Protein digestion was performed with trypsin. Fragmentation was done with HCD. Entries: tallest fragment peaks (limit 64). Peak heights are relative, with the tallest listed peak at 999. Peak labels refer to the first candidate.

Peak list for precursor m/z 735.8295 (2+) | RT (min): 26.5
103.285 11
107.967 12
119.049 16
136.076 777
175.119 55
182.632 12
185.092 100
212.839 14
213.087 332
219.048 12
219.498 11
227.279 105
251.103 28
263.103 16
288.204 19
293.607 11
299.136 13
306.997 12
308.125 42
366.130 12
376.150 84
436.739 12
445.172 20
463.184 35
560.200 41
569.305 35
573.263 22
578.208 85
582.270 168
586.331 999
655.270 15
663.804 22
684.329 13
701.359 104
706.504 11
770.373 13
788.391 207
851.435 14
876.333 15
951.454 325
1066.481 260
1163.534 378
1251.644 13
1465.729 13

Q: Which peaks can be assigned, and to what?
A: y1 (175.119), y2 (288.204), y5 (586.331), y6 (701.359), y7 (788.391), y8 (951.454), y9 (1066.481), y10 (1163.534), y10^2+ (582.270), y11^2+ (663.804), b3 (308.125), y5-17 (569.305), y6-17 (684.329), y7-18 (770.373), y10-18^2+ (573.263), internal PS (185.092), internal PD (213.087), internal YS (251.103), internal PSN (299.136), internal DYS (366.130), internal YPD (376.150), internal PDYS (463.184), internal PDYSD (578.208), imm(Y) (136.076)

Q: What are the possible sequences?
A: SGYPDYSDPSNIR [99%]

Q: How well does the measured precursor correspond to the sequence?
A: The theoretical value, m/z 735.8284, yields a relative error of +1.5 ppm.